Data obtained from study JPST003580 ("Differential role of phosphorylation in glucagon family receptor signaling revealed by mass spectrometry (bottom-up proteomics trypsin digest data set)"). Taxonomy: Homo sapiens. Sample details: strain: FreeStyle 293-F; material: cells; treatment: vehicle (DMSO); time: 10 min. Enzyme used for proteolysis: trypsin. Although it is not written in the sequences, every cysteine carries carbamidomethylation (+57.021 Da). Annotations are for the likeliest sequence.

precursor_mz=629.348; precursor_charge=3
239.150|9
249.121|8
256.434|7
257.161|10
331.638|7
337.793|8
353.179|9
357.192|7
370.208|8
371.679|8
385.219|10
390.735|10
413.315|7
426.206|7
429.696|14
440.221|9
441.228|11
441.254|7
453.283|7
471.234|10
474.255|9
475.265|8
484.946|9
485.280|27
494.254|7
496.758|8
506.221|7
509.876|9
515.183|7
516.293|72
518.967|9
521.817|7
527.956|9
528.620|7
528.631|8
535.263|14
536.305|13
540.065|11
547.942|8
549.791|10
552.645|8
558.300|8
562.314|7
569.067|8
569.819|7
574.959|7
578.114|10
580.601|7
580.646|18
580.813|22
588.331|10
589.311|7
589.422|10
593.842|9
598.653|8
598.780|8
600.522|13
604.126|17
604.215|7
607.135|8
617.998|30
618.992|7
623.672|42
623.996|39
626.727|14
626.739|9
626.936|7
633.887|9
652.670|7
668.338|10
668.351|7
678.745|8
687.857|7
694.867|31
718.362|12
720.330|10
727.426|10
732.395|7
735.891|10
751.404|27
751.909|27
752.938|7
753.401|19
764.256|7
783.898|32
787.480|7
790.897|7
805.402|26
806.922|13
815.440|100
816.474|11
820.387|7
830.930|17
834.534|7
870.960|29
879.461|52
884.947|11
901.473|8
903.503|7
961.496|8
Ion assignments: 239.15 -> b2-H2O; 257.16 -> b2; 370.21 -> internal-QQL; 385.22 -> b3; 485.28 -> internal-RQVT; 516.29 -> y8++; 535.26 -> y4; 580.81 -> y9++; 623.67 -> parent-NH3+++; 694.87 -> y11++; 751.40 -> y12++; 751.91 -> y12++ isotope; 806.92 -> y13-NH3++; 815.44 -> y13++; 870.96 -> y14-NH3++; 879.46 -> y14++; 901.47 -> y7-NH3
Candidate: KQQLEVELRQVTQMR, probability 0.99
Molecular formula: C79H140N26O25S; Theoretical neutral mass: 1885.0204 Da; Matched intensity: 37%; Protein: Desmoplakin (DSP, P15924); Order not shown by the fragments: E5-V6, L8-V11, T12-R15